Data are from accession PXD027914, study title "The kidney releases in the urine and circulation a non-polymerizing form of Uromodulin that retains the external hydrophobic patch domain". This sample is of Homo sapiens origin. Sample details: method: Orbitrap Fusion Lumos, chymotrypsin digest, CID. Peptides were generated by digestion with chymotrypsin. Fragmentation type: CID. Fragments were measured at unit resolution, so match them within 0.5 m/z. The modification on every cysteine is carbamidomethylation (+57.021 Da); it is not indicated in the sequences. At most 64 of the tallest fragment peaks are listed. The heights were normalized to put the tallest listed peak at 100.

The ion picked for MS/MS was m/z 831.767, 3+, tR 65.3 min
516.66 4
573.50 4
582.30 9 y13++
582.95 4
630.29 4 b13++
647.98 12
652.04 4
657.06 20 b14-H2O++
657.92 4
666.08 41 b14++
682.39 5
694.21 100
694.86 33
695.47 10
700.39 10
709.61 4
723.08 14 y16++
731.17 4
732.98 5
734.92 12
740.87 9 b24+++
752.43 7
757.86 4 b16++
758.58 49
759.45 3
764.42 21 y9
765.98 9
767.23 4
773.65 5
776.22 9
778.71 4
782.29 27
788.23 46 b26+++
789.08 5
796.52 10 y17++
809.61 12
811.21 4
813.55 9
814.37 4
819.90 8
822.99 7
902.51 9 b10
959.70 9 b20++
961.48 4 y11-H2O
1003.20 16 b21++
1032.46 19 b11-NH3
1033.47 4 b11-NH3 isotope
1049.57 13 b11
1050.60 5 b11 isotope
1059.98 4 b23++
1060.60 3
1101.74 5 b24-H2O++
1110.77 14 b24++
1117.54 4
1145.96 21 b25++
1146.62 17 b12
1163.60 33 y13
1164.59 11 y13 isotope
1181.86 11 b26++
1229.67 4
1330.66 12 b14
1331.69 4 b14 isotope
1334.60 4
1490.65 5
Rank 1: SSASTKGPSVFPLAPSSKSTSGGTAAL
Estimated confidence: 0.99
Molecular formula: C107H177N29O39; Theoretical neutral mass: 2492.2758 Da; Source protein: Immunoglobulin gamma-1 heavy chain (P0DOX5); Peptide ends: one end was not made by the enzyme; Order not shown by the fragments: S1-V10, P15-S16, S17-K18, S19-T20